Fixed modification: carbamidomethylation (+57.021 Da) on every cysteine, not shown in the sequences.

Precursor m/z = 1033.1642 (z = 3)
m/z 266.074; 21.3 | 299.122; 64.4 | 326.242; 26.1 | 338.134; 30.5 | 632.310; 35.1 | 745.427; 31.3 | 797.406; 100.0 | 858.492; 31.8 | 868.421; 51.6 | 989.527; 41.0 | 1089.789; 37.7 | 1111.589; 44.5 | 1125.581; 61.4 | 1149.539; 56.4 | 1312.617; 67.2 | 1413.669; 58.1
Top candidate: ISVDNEEIPIMDGSALTYCMLLDEAGIK, probability 60%
Measured neutral mass: 3096.471 Da
Fragment ions:
y8 858.492
y9 989.527
y11 1312.617
b13 1413.669

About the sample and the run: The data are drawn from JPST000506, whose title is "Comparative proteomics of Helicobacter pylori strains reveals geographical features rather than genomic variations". The sample was digested using trypsin.